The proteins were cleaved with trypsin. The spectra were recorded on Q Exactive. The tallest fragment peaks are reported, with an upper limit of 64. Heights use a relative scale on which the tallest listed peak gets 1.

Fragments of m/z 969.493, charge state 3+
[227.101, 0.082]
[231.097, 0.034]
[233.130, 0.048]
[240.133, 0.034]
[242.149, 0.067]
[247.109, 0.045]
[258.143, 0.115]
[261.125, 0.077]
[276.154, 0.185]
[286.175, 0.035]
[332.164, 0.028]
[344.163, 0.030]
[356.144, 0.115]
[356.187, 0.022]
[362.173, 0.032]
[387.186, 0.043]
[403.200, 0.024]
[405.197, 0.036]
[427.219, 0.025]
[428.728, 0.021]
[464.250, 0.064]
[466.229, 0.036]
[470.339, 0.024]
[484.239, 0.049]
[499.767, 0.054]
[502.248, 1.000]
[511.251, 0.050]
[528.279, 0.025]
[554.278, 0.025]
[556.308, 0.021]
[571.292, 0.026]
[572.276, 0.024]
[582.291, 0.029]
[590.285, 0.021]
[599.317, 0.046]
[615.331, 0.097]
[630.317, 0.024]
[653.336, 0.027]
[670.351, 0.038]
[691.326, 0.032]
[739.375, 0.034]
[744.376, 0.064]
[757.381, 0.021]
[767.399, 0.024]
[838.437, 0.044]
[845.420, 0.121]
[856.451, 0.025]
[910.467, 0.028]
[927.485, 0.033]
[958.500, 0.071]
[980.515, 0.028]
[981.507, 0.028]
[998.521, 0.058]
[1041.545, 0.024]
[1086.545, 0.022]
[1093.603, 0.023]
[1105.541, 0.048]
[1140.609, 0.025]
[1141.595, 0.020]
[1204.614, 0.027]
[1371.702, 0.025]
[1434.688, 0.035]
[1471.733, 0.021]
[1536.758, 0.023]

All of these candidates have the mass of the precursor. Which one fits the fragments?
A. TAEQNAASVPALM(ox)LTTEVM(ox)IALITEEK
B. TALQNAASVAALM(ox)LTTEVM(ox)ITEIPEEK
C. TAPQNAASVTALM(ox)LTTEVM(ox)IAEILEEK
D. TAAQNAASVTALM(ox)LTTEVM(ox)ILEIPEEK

Result: B, TALQNAASVAALM(ox)LTTEVM(ox)ITEIPEEK. Compare the matched b and y ions: 2 for A, 18 for B, 2 for C and 5 for D.

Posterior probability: 99%
What each peak is:
- internal-PE, 227.101
- internal-TE, 231.097
- internal-LM(ox)-CO, 233.130
- internal-LQ, 242.149
- internal-VM(ox), 247.109
- y2-H2O, 258.143
- internal-LM(ox), 261.125
- y2, 276.154
- b3, 286.175
- internal-ALM(ox), 332.164
- internal-M(ox)LT-H2O, 344.163
- internal-PEE, 356.144
- internal-M(ox)LT, 362.173
- y3-H2O, 387.186
- internal-AALM(ox), 403.200
- y3, 405.197
- y4-H2O, 484.239
- y4, 502.248
- b5-NH3, 511.251
- b5, 528.279
- b6-NH3, 582.291
- b6, 599.317
- y5, 615.331
- b7, 670.351
- b8-H2O, 739.375
- y6, 744.376
- b8, 757.381
- b9-H2O, 838.437
- y7, 845.420
- b9, 856.451
- b10-NH3, 910.467
- b10, 927.485
- y8, 958.500
- b11-H2O, 980.515
- b11-NH3, 981.507
- b11, 998.521
- y9-CH4SO, 1041.545
- b12-H2O, 1093.603
- y9, 1105.541
- y10-CH4SO, 1140.609
- y10, 1204.614
- y12, 1434.688